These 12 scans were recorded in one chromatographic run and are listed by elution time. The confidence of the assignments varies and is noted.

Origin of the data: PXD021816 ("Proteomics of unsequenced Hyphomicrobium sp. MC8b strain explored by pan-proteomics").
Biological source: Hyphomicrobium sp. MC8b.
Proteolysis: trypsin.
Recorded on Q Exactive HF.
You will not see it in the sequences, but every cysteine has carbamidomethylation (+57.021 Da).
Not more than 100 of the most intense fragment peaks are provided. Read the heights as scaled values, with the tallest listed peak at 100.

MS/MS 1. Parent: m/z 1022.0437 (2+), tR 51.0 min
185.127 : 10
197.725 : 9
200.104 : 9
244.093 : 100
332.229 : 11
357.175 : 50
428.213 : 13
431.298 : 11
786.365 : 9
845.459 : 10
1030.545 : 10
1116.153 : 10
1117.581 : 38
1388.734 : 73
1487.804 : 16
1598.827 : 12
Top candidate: no reliable match

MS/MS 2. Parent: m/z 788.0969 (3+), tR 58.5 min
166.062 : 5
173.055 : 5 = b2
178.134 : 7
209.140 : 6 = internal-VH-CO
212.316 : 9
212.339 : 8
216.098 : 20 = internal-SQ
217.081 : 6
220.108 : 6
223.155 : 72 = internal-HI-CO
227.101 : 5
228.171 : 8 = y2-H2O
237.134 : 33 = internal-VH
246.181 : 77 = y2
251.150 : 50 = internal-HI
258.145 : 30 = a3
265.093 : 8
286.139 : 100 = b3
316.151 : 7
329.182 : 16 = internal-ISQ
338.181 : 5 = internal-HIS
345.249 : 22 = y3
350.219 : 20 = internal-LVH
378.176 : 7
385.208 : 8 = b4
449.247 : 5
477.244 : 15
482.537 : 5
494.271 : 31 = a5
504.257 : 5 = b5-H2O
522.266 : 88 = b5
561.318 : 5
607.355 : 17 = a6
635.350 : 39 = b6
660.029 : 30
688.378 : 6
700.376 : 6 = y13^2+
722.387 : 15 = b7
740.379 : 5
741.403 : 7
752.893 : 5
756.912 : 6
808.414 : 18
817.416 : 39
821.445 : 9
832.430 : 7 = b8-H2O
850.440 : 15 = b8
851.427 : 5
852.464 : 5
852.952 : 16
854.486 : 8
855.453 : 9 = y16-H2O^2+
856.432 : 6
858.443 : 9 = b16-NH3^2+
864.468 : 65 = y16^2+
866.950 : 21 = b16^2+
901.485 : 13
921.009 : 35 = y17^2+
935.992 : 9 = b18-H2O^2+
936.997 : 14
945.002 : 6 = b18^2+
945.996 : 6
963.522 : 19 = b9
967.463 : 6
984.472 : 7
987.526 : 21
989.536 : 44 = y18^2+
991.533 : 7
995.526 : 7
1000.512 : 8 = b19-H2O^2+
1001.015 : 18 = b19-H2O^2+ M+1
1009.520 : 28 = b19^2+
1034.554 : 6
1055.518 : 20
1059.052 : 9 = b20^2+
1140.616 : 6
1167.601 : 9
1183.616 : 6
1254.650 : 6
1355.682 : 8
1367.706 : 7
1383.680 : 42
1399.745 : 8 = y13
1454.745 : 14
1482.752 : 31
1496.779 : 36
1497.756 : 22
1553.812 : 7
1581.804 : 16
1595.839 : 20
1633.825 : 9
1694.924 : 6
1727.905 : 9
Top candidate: DGLVHISQLSQGRPE(me)TVGEVVK
Assignment confidence: 0.45
Alternative assignments: DGLVHISQLSQGR(me)PETVGEVVK - 0.40
From protein: Polyribonucleotide nucleotidyltransferase (pnp, A0A1I7NTK7)

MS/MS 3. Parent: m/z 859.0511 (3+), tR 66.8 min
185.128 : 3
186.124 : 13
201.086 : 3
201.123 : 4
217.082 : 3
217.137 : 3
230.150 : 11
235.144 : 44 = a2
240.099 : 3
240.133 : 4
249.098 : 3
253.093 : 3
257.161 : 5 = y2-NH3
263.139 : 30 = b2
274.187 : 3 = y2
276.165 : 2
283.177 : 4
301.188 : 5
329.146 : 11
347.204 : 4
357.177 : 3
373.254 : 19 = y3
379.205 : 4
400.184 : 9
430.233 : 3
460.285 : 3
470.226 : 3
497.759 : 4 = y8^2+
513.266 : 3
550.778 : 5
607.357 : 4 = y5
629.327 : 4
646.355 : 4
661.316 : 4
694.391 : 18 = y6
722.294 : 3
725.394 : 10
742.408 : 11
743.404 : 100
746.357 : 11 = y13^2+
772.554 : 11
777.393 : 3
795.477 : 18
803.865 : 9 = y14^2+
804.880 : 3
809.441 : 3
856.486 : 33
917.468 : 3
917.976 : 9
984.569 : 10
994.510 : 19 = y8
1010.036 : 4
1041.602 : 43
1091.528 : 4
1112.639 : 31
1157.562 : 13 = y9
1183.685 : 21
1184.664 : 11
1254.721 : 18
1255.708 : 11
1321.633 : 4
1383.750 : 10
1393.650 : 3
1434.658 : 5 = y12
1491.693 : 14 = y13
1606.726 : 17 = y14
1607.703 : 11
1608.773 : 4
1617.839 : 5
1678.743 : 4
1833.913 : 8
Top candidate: YVISMGSCAN(deam)GGGYYHYSYAVVR
Assignment confidence: 0.90
PTMs: deamidation on N10
Chemical formula: C115H163N29O35S2
Theoretical neutral mass: 2574.1308 Da
Explained intensity: 29%
Bonds covered: 10 of 22
Order not shown by the fragments: Y1-V2, I3-A9, G12-Y14, H16-Y17, Y19-A20, V22-R23

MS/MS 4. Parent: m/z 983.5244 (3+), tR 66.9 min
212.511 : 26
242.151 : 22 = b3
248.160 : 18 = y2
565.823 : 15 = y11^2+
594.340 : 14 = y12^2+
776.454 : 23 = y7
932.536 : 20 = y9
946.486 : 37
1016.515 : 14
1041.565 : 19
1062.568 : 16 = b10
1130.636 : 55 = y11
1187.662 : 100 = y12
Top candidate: AGLQDPNRPIGSFM(ox)FLGPTGVGKTELTK with an M+1 precursor
Assignment confidence: 0.85
PTMs: oxidation on M14
Chemical formula: C131H211N35O40S
Theoretical neutral mass: 2946.5273 Da
Explained intensity: 75%
Bonds covered: 7 of 27
Order not shown by the fragments: A1-L3, Q4-I10, G11-L16, P18-T19, G20-V21, G22-L26, T27-K28

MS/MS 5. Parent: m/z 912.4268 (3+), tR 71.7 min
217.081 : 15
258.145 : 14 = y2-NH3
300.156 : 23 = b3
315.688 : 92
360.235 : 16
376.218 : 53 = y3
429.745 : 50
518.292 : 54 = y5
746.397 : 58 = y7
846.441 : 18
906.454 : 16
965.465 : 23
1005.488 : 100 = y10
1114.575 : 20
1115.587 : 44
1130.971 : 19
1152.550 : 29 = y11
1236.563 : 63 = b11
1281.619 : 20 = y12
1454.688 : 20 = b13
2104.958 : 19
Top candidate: GELAQYREM(ox)AAFAQ(deam)FGSDLDAATQK
Assignment confidence: 0.55
Alternative assignments: GELAQYREM(ox)AAFAQFGSDLDAATQK with an M+1 precursor - 0.30
From protein: ATP synthase subunit alpha (atpA, N0BI75)

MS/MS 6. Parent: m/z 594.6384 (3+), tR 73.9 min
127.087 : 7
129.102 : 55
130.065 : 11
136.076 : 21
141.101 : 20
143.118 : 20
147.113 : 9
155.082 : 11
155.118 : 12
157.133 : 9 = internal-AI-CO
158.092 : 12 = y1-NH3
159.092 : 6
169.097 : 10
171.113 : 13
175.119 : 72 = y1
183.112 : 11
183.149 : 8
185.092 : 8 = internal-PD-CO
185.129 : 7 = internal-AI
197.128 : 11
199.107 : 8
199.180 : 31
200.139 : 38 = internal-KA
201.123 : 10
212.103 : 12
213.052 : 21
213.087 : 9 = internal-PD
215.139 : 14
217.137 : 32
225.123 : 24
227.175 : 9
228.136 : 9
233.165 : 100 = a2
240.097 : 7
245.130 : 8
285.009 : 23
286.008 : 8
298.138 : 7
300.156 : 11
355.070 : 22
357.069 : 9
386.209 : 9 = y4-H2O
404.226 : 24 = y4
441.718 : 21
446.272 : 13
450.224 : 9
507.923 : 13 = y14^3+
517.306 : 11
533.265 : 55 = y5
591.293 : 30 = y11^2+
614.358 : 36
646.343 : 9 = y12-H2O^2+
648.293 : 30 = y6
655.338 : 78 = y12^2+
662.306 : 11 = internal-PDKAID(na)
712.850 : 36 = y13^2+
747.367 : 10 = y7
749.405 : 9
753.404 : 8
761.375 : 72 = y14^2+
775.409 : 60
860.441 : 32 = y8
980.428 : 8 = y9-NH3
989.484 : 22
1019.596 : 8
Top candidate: FLPDKAIDLVDEAASR with a sodium ion in place of a proton (+21.982 Da) (unlocalised)
Assignment confidence: 0.90
From protein: Chaperone protein ClpB (clpB, N0BHX2)

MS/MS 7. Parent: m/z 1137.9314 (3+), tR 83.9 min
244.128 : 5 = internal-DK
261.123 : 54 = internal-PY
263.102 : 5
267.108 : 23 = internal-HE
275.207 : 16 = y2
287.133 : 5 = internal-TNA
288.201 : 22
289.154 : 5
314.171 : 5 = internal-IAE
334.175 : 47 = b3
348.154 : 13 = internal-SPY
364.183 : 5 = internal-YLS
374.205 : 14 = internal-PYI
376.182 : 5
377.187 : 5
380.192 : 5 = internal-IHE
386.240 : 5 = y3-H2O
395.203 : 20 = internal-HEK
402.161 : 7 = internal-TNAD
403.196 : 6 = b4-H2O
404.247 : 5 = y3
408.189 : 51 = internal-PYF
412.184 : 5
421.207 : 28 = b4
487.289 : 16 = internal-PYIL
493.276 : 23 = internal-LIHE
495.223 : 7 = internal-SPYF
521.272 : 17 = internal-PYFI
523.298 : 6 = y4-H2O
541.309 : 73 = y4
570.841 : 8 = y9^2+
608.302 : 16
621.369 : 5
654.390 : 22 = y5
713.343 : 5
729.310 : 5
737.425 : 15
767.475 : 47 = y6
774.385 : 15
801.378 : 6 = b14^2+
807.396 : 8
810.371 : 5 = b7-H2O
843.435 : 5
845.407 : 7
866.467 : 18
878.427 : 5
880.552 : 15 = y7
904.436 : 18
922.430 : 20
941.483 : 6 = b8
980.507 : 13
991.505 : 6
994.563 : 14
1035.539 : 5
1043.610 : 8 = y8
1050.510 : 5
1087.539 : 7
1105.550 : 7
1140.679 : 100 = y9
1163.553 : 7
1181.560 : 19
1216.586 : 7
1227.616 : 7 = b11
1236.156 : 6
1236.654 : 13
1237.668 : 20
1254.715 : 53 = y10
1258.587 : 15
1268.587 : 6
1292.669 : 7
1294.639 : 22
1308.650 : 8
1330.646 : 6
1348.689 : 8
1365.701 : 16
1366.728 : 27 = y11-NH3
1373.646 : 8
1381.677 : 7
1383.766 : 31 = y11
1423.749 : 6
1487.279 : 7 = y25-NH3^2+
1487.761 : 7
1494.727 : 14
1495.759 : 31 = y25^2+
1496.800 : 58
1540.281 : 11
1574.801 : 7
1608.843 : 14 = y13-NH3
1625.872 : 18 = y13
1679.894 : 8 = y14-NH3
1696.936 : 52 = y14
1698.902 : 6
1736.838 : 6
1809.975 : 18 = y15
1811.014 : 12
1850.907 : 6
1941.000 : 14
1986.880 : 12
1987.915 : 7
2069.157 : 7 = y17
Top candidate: GYLSPYFITNADKMIAELENPYILIHEKK with an M+1 precursor
Assignment confidence: 0.98
PTMs: none
Chemical formula: C159H244N36O45S
Theoretical neutral mass: 3409.7632 Da
Explained intensity: 62%
Bonds covered: 18 of 28
From protein: Chaperonin GroEL (groEL, A0A1I7MYD5)
Order not shown by the fragments: G1-L3, P5-I8, T9-A11, K13-M14, E17-L18

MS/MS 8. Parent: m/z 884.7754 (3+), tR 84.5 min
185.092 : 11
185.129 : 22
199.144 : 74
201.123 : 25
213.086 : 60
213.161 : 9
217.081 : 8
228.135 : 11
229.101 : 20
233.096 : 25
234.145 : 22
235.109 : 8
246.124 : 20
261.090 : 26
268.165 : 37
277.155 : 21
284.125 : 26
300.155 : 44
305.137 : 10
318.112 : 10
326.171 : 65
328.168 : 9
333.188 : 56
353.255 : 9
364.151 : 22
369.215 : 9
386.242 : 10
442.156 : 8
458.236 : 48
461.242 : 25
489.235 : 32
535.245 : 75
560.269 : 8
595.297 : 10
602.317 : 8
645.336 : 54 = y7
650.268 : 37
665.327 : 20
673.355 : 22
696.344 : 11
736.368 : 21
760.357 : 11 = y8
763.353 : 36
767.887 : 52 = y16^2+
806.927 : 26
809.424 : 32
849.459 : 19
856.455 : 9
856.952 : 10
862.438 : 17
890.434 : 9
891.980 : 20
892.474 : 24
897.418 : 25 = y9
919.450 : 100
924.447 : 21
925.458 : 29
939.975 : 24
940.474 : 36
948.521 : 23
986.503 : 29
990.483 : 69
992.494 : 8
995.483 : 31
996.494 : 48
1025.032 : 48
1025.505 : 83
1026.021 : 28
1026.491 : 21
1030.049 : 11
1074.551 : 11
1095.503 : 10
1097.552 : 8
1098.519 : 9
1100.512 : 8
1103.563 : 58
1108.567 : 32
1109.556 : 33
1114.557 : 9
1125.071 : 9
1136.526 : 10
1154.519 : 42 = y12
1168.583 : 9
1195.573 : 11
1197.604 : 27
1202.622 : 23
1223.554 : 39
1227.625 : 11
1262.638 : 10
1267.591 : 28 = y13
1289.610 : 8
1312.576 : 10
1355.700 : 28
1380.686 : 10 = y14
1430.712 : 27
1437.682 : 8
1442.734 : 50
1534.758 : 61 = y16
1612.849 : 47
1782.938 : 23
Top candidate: AGDVDFVLADIPGLIEGAHDGAGLGDR with an M+2 precursor
Assignment confidence: 0.90
PTMs: none
Chemical formula: C115H180N32O40
Theoretical neutral mass: 2649.3035 Da
Explained intensity: 11%
Bonds covered: 7 of 26
From protein: GTPase Obg (obg, A0A1I7MTP6)
Order not shown by the fragments: A1-I11, P12-G13, E16-A18, G21-R27

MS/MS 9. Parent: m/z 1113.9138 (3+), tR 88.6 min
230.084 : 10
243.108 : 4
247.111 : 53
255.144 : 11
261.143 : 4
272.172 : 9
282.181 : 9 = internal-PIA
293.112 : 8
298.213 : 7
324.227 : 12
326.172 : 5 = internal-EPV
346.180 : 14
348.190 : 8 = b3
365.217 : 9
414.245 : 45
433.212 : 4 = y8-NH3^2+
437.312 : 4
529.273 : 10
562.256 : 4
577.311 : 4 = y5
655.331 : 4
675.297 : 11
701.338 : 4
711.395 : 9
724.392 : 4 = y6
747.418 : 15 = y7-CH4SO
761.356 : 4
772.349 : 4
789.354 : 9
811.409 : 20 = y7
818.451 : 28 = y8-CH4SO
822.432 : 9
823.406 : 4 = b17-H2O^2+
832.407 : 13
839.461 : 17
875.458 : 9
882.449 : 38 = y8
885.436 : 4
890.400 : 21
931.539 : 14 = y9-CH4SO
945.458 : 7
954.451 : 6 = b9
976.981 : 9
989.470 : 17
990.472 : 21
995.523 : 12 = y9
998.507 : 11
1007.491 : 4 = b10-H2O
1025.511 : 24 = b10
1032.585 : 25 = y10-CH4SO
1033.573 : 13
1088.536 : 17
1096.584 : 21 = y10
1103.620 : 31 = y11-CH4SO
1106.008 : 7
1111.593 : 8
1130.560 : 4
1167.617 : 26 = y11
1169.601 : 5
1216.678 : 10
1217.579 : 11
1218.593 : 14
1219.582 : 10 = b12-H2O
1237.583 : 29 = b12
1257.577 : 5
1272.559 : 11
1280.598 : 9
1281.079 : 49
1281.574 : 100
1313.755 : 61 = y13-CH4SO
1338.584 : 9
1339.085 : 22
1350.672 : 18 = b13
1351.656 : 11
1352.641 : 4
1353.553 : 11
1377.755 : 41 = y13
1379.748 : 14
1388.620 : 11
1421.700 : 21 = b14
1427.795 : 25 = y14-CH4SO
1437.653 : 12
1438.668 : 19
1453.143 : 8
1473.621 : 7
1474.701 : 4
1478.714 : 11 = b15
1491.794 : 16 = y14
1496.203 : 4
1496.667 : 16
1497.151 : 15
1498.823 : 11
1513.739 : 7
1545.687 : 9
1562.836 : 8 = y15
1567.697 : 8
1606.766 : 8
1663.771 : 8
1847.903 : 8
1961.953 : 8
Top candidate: ALYEPVHGSAPDIAGKGLANPIATIASFAM(ox)ALR with an M+1 precursor
Assignment confidence: 0.85
PTMs: oxidation on M30
Chemical formula: C150H240N40O44S
Theoretical neutral mass: 3337.7493 Da
Explained intensity: 38%
Bonds covered: 17 of 32
From protein: 3-isopropylmalate dehydrogenase (leuB, A0A1I7NSU4)
Order not shown by the fragments: A1-Y3, E4-S9, P11-D12, K16-L18, P21-I22, A29-R33

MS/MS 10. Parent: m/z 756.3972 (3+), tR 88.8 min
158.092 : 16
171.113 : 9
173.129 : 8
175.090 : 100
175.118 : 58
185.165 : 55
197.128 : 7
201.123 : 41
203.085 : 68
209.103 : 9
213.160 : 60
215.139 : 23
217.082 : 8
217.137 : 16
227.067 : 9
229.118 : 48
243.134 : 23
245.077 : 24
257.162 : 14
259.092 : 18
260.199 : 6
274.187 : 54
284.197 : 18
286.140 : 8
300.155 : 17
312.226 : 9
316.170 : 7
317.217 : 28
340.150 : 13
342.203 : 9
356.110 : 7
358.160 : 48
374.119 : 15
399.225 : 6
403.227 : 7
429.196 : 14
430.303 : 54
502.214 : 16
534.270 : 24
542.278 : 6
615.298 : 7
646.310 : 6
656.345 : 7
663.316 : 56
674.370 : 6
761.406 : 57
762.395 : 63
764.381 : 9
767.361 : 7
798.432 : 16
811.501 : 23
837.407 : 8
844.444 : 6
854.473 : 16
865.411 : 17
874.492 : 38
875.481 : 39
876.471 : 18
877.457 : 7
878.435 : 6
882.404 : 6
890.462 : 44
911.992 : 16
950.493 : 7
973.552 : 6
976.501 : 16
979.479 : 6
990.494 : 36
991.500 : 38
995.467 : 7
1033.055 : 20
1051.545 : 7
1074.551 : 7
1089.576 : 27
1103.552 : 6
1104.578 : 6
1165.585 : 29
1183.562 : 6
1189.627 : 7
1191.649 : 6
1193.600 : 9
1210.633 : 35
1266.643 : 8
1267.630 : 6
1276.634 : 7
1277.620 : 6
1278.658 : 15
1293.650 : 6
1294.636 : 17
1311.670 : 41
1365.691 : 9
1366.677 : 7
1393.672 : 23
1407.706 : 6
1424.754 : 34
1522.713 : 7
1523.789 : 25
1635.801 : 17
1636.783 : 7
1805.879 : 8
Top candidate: no reliable match

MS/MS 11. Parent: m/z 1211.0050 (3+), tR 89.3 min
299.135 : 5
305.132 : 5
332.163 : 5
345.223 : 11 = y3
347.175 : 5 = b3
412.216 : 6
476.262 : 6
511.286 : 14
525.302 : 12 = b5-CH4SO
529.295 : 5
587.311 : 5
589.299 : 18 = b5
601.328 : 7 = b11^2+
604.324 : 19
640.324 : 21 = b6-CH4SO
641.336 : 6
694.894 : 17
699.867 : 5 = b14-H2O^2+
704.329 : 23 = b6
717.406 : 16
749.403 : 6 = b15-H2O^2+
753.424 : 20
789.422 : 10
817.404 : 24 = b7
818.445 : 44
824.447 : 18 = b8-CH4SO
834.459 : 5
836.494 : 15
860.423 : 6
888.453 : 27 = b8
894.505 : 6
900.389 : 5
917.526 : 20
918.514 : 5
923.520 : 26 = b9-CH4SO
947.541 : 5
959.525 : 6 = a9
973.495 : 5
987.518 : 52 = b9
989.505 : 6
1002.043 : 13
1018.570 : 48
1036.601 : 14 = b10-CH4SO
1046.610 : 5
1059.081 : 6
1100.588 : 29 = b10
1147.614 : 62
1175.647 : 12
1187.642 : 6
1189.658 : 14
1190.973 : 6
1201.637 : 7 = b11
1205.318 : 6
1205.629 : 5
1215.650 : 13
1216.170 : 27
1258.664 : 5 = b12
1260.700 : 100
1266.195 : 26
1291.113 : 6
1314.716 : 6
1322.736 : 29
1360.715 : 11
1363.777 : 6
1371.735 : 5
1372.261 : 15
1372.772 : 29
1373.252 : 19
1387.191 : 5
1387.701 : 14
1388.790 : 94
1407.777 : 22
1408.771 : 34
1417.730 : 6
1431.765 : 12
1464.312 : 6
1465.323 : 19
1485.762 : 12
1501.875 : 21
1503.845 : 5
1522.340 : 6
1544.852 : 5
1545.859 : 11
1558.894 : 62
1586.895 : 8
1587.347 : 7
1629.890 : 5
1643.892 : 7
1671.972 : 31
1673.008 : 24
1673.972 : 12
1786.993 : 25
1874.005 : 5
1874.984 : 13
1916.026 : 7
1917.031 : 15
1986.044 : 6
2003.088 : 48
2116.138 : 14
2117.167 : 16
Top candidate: KAM(ox)LEDIAVLTGGTVISEDLGIKLETVTLQQLGR with an M+3 precursor
Assignment confidence: 0.70

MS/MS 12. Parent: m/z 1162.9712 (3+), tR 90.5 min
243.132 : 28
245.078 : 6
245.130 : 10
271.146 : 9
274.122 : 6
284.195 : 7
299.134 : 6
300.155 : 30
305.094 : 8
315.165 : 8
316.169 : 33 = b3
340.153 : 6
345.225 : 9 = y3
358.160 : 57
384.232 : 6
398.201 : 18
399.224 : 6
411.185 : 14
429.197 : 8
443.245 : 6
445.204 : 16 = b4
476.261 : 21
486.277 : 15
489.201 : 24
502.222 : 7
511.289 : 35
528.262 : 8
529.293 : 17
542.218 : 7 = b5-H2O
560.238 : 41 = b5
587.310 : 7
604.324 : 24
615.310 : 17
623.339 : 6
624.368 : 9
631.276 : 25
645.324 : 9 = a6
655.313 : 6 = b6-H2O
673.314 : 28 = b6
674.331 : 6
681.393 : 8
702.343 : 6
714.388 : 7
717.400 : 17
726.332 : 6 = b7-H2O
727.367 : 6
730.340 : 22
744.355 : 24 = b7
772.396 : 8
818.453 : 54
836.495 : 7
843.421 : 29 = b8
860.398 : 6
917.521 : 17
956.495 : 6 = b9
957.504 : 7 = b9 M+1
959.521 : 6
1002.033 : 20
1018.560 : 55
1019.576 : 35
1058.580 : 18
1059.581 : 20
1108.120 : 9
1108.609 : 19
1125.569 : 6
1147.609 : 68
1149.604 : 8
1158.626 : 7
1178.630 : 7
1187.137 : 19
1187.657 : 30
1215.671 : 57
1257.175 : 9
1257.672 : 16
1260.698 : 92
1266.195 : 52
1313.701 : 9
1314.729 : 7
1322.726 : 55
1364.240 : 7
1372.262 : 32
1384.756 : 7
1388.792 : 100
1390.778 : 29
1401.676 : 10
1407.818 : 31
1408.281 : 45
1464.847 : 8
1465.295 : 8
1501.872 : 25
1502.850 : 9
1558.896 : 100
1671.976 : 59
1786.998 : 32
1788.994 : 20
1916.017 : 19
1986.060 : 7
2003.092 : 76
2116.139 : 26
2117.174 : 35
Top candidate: AMLEDIAVLTGGTVISEDLGIKLETVTLQQLGR with an M+3 precursor
Assignment confidence: 0.40
Alternative assignments: AMLEDIAVLTGGTVISEDLGIKLETVTLQQ(deam)LGR with an M+2 precursor - 0.10; AMLEDIAVLTGGTVISEDLGIKLETVTLQ(deam)QLGR with an M+2 precursor - 0.10